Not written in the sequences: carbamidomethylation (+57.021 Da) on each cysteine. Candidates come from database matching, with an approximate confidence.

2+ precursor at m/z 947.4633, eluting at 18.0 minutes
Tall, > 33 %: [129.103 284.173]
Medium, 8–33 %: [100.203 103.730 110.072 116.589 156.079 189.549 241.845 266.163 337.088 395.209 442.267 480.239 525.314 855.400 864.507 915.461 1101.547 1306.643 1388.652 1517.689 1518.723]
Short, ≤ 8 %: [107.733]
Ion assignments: y2 +HK at 284.173, y4 +IQ at 525.314, y9 at 1101.547, y14²⁺ at 855.400, b4 at 442.267, y1-H2O at 129.103, y2-H2O at 266.163, y3-NH3 at 395.209, p-CH4SO²⁺ at 915.461, immonium H at 110.072
Peptide candidates:
- AIKEM[+15.9949]GFTNMTEIQHK, probability 85%
Elemental formula: C81H132N22O26S2 | Monoisotopic mass: 1892.9125 Da | Backbone bonds with an ion: 5 of 15

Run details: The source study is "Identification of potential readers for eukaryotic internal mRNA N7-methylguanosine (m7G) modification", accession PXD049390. Sample: Homo sapiens. Experimental condition: strain: HepG2; material: cell lysate; extract: biotinylated RNA probe streptavidin pull-down; fraction: gel band 04. Enzyme used for proteolysis: trypsin. Tandem mass spectra were obtained on Orbitrap Fusion Lumos.